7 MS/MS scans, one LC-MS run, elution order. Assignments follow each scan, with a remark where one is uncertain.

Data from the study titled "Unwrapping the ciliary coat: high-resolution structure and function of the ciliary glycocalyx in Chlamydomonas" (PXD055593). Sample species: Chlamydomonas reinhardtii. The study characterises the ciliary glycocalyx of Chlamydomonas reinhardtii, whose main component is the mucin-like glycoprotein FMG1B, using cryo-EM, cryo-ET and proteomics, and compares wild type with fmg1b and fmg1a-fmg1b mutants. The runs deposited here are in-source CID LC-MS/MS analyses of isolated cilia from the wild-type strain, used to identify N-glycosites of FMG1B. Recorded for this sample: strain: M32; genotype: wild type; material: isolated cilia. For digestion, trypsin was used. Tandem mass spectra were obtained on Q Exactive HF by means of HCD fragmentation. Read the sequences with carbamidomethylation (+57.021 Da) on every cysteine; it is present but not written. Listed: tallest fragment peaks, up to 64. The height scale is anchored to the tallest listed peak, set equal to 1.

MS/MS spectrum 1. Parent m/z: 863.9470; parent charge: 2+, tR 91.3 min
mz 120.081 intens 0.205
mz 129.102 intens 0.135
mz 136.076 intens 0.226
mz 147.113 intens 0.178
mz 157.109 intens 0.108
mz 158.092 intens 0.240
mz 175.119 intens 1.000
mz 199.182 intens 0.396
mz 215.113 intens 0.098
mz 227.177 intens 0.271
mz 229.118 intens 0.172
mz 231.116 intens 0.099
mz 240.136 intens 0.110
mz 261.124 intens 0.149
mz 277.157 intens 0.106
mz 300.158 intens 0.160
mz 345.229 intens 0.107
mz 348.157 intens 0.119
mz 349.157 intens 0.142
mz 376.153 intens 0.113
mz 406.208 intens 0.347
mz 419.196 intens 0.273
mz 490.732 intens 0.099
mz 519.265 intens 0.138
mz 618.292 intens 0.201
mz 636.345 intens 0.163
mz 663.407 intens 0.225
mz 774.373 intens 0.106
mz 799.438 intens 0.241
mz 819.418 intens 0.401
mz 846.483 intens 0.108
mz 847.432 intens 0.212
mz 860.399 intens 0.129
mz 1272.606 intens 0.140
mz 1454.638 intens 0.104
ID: LLLDAGANVNQPDSSGR (0.90)
PTMs: none; Backbone bonds with an ion: 6 of 16; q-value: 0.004; Order not fixed by the main ion series: L3-D4, A5-V9, N10-Q11, P12-D13, S14-G16
Assignments: 157.109 y1-H2O | 158.092 y1-NH3 | 175.119 y1 | 199.182 a2 | 215.113 y2-NH3 | 227.177 b2 | 300.158 LDA internal | 406.208 y4 | 618.292 y6 | 860.399 y8 | 1272.606 y13

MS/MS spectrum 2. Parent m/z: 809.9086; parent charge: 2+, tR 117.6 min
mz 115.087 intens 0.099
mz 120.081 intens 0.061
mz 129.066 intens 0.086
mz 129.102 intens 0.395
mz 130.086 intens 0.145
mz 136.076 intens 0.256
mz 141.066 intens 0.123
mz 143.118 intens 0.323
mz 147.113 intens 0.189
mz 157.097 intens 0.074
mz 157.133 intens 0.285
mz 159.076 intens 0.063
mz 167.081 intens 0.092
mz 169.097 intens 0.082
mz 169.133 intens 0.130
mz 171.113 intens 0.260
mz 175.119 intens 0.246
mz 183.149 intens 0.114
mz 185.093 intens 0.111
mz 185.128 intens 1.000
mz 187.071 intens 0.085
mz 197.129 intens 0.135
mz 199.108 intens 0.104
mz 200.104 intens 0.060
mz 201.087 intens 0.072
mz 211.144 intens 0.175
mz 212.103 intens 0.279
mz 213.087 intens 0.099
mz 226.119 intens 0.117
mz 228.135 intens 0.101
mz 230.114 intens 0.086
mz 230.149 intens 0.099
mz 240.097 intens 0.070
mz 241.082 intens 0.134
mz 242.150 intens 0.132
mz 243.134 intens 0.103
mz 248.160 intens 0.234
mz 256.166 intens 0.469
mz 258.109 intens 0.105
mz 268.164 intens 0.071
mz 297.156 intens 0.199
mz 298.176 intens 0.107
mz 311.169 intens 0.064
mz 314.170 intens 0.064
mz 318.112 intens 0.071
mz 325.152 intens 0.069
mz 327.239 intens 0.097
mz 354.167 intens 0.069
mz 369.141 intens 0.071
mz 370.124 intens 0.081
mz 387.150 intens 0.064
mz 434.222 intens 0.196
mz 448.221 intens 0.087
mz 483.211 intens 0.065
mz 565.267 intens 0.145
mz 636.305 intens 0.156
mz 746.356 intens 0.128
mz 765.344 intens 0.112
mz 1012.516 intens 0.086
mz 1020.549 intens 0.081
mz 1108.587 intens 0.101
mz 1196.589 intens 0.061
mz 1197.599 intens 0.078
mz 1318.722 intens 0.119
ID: LAAVQEEIEAMGETK (0.99)
PTMs: none; Backbone bonds with an ion: 8 of 14; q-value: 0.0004; Order not fixed by the main ion series: L1-A2, V4-I8, G12-E13
Assignments: 129.102 y1-H2O | 130.086 y1-NH3 | 147.113 y1 | 157.133 a2 | 185.128 b2 | 230.149 y2-H2O | 242.150 AAV internal | 248.160 y2 | 256.166 b3 | 314.170 IEA internal | 318.112 MGE internal | 369.141 QEE-H2O internal | 387.150 QEE internal | 434.222 y4 | 565.267 y5 | 636.305 y6 | 765.344 y7

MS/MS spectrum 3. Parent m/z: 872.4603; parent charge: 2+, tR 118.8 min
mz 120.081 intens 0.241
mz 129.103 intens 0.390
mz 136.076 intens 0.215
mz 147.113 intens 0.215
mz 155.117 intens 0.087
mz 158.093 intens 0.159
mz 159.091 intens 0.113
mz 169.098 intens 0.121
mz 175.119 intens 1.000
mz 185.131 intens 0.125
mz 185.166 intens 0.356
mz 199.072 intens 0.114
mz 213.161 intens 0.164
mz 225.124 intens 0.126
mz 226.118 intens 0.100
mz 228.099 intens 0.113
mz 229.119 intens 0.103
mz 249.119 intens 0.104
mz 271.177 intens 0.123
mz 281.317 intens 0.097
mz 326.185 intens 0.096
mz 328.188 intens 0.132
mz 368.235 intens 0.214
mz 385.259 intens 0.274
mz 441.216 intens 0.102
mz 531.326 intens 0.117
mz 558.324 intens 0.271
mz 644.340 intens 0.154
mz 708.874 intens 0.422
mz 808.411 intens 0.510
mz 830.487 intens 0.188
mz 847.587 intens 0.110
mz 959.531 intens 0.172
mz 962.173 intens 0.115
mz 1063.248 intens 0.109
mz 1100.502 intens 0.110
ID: LVDEGDREWIAATLR (0.99)
PTMs: none; Backbone bonds with an ion: 9 of 14; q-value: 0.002; Order not fixed by the main ion series: L1-V2, G5-D6, A11-L14
Assignments: 158.093 y1-NH3 | 159.091 W immonium | 175.119 y1 | 185.131 IA internal | 185.166 a2 | 213.161 b2 | 271.177 y2-NH3 | 328.188 b3 | 531.326 y5 | 558.324 y9++ | 644.340 y11++ | 708.874 y12++ | 830.487 y7 | 959.531 y8 | 1100.502 b9

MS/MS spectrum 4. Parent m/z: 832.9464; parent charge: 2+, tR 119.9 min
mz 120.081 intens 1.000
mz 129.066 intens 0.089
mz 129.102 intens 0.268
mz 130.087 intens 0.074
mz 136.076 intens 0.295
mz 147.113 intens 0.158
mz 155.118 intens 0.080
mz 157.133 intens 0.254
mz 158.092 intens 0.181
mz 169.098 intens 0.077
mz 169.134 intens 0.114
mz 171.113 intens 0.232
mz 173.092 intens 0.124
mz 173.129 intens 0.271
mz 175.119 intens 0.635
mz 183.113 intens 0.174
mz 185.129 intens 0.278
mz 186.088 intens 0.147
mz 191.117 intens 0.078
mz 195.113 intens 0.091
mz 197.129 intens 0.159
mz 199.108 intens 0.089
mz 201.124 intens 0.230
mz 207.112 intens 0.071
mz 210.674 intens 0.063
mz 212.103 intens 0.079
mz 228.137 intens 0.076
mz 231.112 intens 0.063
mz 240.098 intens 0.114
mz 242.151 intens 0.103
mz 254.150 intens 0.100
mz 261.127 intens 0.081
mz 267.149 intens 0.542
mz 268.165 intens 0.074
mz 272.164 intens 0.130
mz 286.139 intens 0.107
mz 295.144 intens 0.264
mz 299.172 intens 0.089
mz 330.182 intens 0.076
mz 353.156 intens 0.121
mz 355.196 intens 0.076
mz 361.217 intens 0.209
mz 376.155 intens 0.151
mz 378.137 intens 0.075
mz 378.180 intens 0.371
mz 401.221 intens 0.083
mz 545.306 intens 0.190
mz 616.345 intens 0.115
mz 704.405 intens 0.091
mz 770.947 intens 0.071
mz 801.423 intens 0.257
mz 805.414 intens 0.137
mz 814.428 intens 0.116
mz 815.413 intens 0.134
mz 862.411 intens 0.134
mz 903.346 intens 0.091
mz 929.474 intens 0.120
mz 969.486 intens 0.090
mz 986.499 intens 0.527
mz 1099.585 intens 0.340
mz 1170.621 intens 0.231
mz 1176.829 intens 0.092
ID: FFTVALGQGQAPTATR (0.99)
PTMs: none; Backbone bonds with an ion: 9 of 15; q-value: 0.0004; Order not fixed by the main ion series: T3-V4, G9-Q10, P12-T15
Assignments: 120.081 F immonium | 157.133 AL-CO internal | 158.092 y1-NH3 | 169.098 AP internal | 171.113 VA internal | 173.092 TA internal | 173.129 TV-CO internal | 175.119 y1 | 183.113 TV-H2O internal | 185.129 AL internal | 186.088 GQ internal | 199.108 PT internal | 201.124 TV internal | 242.151 ALG internal | 267.149 a2 | 295.144 b2 | 299.172 LGQ internal | 330.182 y3-NH3 | 378.180 b3-H2O | 545.306 y5 | 616.345 y6 | 801.423 y8 | 929.474 y9 | 969.486 y10-NH3 | 986.499 y10 | 1099.585 y11 | 1170.621 y12

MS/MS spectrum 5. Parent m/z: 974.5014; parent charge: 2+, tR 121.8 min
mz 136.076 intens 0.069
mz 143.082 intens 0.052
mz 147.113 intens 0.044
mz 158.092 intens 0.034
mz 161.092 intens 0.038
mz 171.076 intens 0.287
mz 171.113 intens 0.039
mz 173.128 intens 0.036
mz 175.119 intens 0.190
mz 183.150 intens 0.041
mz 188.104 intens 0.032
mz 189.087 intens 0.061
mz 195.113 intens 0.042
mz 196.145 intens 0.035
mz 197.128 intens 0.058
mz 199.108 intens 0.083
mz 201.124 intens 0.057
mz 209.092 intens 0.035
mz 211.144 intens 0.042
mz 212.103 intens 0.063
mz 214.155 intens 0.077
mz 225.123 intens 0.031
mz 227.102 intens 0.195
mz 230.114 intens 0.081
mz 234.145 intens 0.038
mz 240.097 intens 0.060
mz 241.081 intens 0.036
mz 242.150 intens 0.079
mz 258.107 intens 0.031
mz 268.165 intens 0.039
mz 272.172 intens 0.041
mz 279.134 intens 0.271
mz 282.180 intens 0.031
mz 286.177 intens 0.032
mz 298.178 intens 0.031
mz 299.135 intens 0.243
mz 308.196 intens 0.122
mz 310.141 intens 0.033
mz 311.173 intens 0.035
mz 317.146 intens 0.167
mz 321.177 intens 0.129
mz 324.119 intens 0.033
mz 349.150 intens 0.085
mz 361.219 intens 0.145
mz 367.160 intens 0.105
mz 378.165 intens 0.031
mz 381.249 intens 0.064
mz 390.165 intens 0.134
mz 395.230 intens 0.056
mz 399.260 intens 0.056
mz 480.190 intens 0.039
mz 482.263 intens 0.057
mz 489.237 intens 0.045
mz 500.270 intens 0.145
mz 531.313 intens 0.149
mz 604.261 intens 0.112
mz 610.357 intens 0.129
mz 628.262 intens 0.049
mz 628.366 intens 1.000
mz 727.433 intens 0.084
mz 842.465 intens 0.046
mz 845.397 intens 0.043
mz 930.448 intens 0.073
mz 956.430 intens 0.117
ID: STQLSTPEYVDVPPLSSK (0.99)
PTMs: none; Backbone bonds with an ion: 9 of 17; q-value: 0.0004; Order not fixed by the main ion series: S1-T2, L4-V10, P14-L15
Assignments: 136.076 Y immonium | 147.113 y1 | 161.092 a2 | 171.076 b2-H2O | 171.113 TP-CO internal | 173.128 LS-CO internal | 183.150 PL-CO internal | 189.087 b2 | 195.113 PP internal | 197.128 VP internal | 199.108 TP internal | 201.124 LS internal | 209.092 PE-H2O internal | 211.144 PL internal | 212.103 TQ-H2O internal | 214.155 QL-CO internal | 227.102 PE internal | 230.114 TQ internal | 234.145 y2 | 242.150 QL internal | 298.178 PLS internal | 299.135 b3-H2O | 308.196 PPL internal | 317.146 b3 | 321.177 y3 | 378.165 YVD internal | 390.165 PEY internal | 395.230 PPLS internal | 482.263 PPLSS internal | 489.237 PEYV internal | 531.313 y5 | 604.261 PEYVD internal | 610.357 y6-H2O | 628.366 y6 | 727.433 y7 | 842.465 y8

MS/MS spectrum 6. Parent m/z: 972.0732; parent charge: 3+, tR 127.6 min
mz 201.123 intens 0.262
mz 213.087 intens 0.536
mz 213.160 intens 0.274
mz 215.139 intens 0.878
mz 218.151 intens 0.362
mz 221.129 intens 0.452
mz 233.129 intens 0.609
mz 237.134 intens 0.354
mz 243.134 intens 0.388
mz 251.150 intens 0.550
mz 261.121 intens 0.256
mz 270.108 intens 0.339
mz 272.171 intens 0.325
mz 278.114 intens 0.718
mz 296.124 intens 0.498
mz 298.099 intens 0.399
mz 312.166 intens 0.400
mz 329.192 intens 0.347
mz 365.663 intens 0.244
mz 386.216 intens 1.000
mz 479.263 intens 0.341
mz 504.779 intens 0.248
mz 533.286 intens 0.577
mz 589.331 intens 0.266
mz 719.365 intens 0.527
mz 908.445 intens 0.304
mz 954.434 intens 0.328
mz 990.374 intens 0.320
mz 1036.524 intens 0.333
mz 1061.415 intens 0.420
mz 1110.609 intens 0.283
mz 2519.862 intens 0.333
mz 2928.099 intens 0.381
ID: TFNACHGSDAPDTAAEECNFWFGPGR (0.60)
Assignments: 221.129 a2 | 312.166 y3-NH3 | 329.192 y3 | 386.216 y4 | 533.286 y5 | 719.365 y6 | 990.374 b9 | 1061.415 b10

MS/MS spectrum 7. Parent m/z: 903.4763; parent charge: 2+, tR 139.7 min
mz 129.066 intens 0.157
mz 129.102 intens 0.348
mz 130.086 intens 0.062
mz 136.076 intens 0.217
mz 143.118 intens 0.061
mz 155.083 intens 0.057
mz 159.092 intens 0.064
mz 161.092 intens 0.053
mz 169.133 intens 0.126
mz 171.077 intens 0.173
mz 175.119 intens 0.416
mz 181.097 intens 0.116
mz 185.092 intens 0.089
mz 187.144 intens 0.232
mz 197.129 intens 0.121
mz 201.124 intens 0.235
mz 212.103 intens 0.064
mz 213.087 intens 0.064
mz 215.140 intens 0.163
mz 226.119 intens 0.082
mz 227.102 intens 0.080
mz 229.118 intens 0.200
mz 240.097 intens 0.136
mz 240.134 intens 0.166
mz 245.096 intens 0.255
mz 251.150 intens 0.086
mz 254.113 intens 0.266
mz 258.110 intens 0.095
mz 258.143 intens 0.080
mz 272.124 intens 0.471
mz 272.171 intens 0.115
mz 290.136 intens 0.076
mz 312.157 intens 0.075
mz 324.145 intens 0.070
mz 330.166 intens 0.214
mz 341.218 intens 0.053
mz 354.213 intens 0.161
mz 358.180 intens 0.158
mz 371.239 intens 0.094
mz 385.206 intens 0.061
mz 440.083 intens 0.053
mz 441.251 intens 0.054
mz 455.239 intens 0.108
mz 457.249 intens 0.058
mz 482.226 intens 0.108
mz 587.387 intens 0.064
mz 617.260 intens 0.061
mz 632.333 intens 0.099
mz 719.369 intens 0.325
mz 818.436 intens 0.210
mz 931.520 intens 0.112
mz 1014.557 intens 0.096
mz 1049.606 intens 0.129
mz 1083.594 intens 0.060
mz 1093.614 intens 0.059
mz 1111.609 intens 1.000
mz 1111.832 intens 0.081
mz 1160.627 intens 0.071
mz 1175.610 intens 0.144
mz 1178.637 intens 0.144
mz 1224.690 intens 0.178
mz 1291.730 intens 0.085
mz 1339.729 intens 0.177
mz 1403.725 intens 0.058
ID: STTIDLPM[+15.9949]LVSSSSPVR (0.99)
PTMs: oxidation on M8; Backbone bonds with an ion: 9 of 16; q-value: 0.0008; Order not fixed by the main ion series: S1-T3, D5-L6, P7-M8, P15-V16
Assignments: 161.092 a2 | 171.077 b2-H2O | 175.119 y1 | 272.124 b3-H2O | 290.136 b3 | 312.157 TID-H2O internal | 330.166 TID internal | 354.213 y3-NH3 | 358.180 LPM[+15.9949] internal | 371.239 y3 | 385.206 b4-H2O | 441.251 y4-NH3 | 457.249 PM[+15.9949]LV internal | 632.333 y6 | 719.369 y7 | 818.436 y8 | 931.520 y9 | 1014.557 y10-CH4SO | 1111.609 y11-CH4SO | 1175.610 y11 | 1224.690 y12-CH4SO | 1339.729 y13-CH4SO | 1403.725 y13